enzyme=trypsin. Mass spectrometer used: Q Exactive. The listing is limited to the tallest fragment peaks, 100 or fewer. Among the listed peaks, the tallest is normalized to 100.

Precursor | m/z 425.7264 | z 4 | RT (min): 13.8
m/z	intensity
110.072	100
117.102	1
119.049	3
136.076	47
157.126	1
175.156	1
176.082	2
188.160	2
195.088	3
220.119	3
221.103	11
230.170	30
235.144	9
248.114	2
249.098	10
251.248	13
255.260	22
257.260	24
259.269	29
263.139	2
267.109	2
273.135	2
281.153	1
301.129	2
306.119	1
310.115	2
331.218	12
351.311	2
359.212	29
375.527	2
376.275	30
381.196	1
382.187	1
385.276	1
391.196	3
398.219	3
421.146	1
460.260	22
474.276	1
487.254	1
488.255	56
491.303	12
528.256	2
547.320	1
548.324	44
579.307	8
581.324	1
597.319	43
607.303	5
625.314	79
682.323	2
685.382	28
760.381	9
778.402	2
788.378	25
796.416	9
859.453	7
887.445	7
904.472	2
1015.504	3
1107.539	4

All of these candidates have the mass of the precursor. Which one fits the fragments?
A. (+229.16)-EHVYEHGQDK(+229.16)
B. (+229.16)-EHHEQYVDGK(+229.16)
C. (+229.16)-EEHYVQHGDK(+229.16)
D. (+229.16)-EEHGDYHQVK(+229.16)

Choice C ((+229.16)-EEHYVQHGDK(+229.16)).

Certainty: near certain
Peaks accounted for:
ion	m/z
imm. H	110.07
b3	625.31
b2	488.26
imm. Y	136.08
y3	548.32
a3	597.32
y1	376.28
whole tag	230.17
b1	359.21
y4	685.38
b4	788.38
a2	460.26
y2	491.30
a1	331.22
internal EH-H2O	249.10
y5-NH3	796.42
a4	760.38
internal YV-CO	235.14
b5	887.45
a5	859.45
b3-H2O	607.30
y5-H2O++	398.22
b6	1015.50
internal HG	195.09
internal YVQ	391.20
internal YV	263.14
internal HY	301.13
internal EH	267.11
internal HGD	310.12
internal HYVQ	528.26
internal HY-CO	273.14
y2-NH3	474.28